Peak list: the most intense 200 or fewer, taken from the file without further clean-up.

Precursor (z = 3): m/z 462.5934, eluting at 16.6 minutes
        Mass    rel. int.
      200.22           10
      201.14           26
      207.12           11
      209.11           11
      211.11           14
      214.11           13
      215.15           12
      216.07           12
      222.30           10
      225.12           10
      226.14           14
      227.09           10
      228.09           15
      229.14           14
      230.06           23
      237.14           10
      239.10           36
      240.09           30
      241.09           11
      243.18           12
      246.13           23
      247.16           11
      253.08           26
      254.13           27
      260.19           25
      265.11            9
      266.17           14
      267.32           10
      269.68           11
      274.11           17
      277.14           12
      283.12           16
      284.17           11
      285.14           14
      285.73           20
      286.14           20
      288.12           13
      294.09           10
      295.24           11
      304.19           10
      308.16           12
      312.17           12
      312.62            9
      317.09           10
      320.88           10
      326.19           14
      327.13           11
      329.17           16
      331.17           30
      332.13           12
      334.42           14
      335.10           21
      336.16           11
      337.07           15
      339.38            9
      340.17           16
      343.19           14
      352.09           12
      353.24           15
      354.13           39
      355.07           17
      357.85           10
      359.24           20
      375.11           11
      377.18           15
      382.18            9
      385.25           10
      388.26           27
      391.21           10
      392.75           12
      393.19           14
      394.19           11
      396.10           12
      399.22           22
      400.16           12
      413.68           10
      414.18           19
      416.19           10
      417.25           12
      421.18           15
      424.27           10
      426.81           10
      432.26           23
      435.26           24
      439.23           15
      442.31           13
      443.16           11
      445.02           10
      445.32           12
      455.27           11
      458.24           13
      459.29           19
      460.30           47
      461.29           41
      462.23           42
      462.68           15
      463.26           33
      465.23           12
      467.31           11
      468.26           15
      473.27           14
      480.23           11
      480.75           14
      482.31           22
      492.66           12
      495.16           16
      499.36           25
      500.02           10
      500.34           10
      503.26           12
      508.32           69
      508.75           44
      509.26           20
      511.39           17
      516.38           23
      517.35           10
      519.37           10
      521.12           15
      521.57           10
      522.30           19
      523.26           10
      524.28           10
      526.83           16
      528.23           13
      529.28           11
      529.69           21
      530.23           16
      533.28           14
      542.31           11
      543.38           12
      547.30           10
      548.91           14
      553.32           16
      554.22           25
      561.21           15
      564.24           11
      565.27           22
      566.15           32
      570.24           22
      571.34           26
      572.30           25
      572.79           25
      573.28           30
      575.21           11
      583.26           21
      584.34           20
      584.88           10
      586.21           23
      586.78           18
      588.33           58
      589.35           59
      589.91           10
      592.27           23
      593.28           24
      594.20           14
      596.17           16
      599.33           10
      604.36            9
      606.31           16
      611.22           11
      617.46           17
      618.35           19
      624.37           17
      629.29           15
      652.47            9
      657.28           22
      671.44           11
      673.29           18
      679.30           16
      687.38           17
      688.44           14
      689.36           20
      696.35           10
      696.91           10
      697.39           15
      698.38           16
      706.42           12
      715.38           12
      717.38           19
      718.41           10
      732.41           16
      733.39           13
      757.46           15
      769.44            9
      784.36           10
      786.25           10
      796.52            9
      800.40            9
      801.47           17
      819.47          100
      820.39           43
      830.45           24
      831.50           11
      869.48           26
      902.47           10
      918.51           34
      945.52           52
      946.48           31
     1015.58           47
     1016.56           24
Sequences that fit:
1. SSPVPVSDTQKLK - confident, 99%
Molecular formula: C60H104N16O21; Calculated mass: 1384.7562 Da; Precursor mass error: +1.6 ppm; Matched intensity: 13%; Backbone bonds with an ion: 8 of 12; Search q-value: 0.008; Protein match: Nucleolar protein 8 (NOL8, Q76FK4); Order taken from the database: S1-V4, L12-K13
What each peak is:
260.19: y2
388.26: y3
468.26: b5
508.32: y9²⁺
516.38: y4
517.35: y4 iso1
617.46: y5
732.41: y6
769.44: b8
819.47: y7
820.39: y7 iso1
918.51: y8
1015.58: y9
1016.56: y9 iso1

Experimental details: The sample derives from Homo sapiens. Streptavidin-agarose affinity purification of biotinylated proteins from one 15 cm dish; on-bead tryptic digestion; LC-MS/MS on LTQ Orbitrap with 45 or 60 min gradients; MaxQuant analysis. Digestion: trypsin. Spectra from LTQ Orbitrap, fragmentation method HCD. The fragment scans are low resolution (about ±0.5 m/z).